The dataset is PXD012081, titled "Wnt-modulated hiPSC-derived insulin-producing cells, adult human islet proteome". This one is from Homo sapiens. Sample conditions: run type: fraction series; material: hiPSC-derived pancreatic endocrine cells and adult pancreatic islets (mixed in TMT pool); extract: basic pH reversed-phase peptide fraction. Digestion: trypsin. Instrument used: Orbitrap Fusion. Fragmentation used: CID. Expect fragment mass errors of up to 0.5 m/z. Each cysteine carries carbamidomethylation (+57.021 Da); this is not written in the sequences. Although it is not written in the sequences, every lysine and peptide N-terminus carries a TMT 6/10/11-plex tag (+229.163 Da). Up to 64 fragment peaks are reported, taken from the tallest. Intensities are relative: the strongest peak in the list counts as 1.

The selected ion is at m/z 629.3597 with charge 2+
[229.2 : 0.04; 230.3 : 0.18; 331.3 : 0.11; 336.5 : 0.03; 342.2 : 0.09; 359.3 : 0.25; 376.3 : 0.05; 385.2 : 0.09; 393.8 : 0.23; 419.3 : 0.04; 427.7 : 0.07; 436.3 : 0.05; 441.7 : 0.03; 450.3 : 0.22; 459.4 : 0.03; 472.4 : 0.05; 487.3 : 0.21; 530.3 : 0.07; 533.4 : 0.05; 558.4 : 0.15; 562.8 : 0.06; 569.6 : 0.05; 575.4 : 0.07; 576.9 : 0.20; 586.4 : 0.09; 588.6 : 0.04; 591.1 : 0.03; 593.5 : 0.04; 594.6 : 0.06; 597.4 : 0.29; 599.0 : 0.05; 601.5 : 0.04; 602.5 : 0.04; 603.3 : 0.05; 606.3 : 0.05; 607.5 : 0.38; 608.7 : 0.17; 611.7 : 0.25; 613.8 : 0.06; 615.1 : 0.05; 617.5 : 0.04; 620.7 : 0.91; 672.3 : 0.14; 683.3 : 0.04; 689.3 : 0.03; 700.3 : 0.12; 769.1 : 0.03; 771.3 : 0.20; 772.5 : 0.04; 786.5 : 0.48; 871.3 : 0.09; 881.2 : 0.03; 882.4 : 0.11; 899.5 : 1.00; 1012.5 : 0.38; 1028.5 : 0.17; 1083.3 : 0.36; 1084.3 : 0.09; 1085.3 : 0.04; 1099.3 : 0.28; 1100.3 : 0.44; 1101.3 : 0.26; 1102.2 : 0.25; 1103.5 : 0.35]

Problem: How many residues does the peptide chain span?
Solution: It contains 9 residues.

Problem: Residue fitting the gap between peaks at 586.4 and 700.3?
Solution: Observed difference: 113.9. Matching residue: asparagine (N). Residue mass: 114.0.

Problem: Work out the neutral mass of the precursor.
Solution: First m/z − 1.00728, then × 2: 1256.705 Da.

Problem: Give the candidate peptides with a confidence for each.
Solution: EQANNILAR
How sure: confident, 99%

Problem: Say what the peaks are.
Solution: y8 899.5, precursor-H2O++ 620.7, b5 786.5, b7 1012.5, b8 1083.3, y3 or b1 359.3, y8++ 450.3, b2 487.3, y7 771.3, b3 558.4, b4 672.3, y6 700.3, b6-NH3 or y8-NH3 882.4, a1 331.3, y5 586.4, b8 isotope 1084.3, y3-NH3 342.2, a3 530.3, y4 472.4, y6-NH3 683.3, y2-NH3 229.2, a2 459.4